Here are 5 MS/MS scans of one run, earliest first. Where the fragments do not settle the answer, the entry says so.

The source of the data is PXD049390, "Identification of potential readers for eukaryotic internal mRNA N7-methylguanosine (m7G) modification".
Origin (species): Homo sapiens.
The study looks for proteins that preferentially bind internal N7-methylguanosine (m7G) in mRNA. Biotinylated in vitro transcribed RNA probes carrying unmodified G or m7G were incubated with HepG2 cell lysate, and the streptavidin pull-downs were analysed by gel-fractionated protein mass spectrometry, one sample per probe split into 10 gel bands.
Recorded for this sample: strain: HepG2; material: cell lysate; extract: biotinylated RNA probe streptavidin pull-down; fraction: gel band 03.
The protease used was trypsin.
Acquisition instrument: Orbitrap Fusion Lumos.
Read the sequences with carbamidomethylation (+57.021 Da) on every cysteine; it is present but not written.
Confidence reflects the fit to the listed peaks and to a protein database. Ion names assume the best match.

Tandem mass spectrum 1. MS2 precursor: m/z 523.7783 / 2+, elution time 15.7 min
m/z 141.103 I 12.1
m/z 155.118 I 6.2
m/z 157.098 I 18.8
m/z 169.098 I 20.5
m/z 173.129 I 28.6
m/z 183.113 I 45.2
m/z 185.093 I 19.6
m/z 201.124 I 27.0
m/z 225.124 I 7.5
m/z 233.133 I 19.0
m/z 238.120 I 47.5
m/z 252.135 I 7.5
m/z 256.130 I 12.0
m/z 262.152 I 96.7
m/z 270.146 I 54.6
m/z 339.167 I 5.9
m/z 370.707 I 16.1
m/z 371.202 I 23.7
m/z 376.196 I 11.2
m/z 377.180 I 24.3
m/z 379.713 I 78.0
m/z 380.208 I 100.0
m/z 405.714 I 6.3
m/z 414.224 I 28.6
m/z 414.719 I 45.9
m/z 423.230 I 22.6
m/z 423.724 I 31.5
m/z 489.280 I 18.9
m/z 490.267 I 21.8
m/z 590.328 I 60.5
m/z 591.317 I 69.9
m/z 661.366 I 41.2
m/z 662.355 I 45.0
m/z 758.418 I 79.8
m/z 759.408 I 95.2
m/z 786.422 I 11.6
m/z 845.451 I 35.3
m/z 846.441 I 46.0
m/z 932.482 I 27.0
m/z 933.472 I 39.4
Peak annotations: no ion series assigned
Hits: no confident match
Observed mass: 1045.542 Da
A peptide near this m/z would explain some peaks: LSSPATLNSR [z=2] - b2+ (201.124) | y2+ (262.152) | y3+ (376.196) | y4+ (489.280) | y5+ (590.328) | y6+ (661.366) | y7+ (758.418) | y8+ (845.451) | y9+ (932.482)

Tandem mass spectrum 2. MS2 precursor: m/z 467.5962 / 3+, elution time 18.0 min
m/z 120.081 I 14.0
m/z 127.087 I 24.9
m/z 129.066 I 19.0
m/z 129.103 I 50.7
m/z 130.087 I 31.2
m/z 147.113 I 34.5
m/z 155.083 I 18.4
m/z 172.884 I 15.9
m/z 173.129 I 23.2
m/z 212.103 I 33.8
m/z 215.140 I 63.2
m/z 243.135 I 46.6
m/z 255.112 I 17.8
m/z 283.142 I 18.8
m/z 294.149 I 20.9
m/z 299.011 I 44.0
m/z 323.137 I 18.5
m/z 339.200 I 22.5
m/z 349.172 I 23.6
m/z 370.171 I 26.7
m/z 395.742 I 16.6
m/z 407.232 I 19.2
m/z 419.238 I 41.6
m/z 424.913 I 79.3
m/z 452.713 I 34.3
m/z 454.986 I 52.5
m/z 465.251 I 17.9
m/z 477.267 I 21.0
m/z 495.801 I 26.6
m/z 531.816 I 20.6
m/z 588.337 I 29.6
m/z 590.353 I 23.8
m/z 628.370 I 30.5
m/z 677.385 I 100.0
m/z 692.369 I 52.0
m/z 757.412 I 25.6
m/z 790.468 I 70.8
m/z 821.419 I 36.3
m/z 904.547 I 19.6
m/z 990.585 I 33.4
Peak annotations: y1+ (147.113) | y3+ (349.172) | y4+ (477.267) | y5+ (590.353) | y6+ (677.385) | y6++ (339.200) | y7+ (790.468) | y7++ (395.742) | y9+ (990.585) | y9++ (495.801) | y11++ (588.337) | y12+++ (424.913) | b2+ (129.066) | y1-H2O+ (129.103) | y1-NH3+ (130.087) | b4-NH3+ (323.137) | int. PNA (283.142) | int. PNAS (370.171)
Hits: {"AGPNASIISLKSDK": "99%"}
Chemical formula: C60H105N17O21 | Calculated monoisotopic mass: 1399.7671 Da | Backbone bonds with an ion: 9 of 13 | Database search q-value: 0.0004 | Protein: RNA cytidine acetyltransferase (NAT10, Q9H0A0) | Observed mass: 1399.767 Da

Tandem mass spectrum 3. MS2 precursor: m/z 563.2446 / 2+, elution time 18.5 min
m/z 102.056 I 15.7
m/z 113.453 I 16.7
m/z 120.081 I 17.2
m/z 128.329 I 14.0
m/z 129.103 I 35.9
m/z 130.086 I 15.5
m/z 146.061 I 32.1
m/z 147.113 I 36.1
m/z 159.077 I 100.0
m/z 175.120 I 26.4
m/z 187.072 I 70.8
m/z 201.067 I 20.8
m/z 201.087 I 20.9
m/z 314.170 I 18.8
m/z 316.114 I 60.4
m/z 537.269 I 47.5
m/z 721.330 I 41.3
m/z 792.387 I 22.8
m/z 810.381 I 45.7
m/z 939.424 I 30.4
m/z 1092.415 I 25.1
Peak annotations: no ion series assigned
Hits: no peptide assigned
Observed mass: 1124.475 Da

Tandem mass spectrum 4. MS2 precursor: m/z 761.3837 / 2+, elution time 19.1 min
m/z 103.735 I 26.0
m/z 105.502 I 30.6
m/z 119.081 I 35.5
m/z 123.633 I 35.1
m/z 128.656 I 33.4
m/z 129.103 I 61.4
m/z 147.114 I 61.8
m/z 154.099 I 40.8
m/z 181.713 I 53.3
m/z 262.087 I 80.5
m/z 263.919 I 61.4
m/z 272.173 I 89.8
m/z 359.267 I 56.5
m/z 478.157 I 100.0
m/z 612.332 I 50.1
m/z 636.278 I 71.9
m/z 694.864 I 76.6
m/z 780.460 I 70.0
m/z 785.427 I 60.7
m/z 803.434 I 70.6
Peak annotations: no ion series assigned
Hits: unidentified
Observed mass: 1520.753 Da

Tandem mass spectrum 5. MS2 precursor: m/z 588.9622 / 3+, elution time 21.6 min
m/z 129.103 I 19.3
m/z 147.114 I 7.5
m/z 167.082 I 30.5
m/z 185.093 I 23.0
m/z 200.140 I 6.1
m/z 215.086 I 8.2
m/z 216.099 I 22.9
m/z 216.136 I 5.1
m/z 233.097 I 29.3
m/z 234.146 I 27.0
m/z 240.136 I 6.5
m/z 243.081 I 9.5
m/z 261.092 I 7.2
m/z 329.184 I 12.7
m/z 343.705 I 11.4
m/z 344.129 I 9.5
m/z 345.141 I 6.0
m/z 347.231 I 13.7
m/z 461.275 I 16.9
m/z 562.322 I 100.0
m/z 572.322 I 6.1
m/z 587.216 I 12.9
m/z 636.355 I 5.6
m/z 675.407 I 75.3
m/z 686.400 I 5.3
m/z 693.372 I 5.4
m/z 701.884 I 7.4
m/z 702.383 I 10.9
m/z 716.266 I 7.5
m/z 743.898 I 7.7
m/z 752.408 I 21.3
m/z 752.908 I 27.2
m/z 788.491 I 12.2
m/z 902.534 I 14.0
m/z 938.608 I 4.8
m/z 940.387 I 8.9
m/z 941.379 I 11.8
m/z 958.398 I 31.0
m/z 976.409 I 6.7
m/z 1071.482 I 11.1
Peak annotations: no ion series assigned
Hits: no peptide assigned
Observed mass: 1763.865 Da
A peptide near this m/z would explain some peaks: EMTNEEKNIITNLSK [z=3] - y1+ (147.114) | y2+ (234.146) | b2+ (261.092) | y3+ (347.231) | y4+ (461.275) | y5+ (562.322) | y6+ (675.407) | y7+ (788.491) | y8+ (902.534) | b8+ (976.409)